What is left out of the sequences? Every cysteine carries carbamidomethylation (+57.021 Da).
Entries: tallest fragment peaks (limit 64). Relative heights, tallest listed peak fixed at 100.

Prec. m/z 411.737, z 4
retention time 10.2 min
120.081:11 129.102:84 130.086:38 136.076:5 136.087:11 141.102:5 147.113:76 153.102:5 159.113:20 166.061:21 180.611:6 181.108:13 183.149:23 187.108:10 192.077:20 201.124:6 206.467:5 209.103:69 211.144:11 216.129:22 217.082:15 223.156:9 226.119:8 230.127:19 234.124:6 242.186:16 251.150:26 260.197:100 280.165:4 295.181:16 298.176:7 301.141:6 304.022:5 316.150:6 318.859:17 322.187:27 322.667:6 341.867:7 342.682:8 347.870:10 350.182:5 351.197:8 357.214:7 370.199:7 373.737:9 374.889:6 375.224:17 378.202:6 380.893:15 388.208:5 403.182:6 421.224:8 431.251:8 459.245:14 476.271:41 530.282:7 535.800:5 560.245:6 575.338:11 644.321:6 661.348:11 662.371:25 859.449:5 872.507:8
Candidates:
* AHLHANKPLSVTDLK (99%)
Molecular formula: C73H122N22O21
Theoretical neutral mass: 1642.9155 Da
Intensity explained: 73%
Species: Homo sapiens
Precursor neutral mass: 1642.919 Da
Assignments: 147.113 -> y1+ +K | 260.197 -> y2+ +L | 375.224 -> y3+ +D | 476.271 -> y4+ +T | 575.338 -> y5+ +V | 662.371 -> y6+ +S | 872.507 -> y8+ +PL | 209.103 -> b2+ +AH | 322.187 -> b3+ +L | 459.245 -> b4+ +H | 230.127 -> b4++ | 530.282 -> b5+ +A | 644.321 -> b6+ +N | 322.667 -> b6++ | 129.102 -> y1-H2O+ | 130.086 -> y1-NH3+ | 242.186 -> y2-H2O+ | 357.214 -> y3-H2O+ | 378.202 -> b7-NH3++ | 181.108 -> a2+ | 431.251 -> a4+ | 159.113 -> internal SV-CO | 183.149 -> internal PL-CO | 187.108 -> internal SV | 201.124 -> internal LS | 211.144 -> internal PL | 217.082 -> internal TD | 223.156 -> internal HL-CO | 251.150 -> internal HL | 280.165 -> internal PLS-H2O | 298.176 -> internal PLS | 316.150 -> internal VTD | 388.208 -> internal HLH | 403.182 -> internal SVTD

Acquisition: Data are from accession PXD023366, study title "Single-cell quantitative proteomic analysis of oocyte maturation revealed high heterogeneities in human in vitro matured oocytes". Species sampled: Homo sapiens. Single oocytes lysed in RapiGest, reduced with DTT, alkylated with iodoacetamide, digested with trypsin, desalted on StageTips; label-free LC-MS/MS on a Q Exactive HF. Digested with trypsin. Instrument used: Q Exactive HF. Fragmentation used: HCD.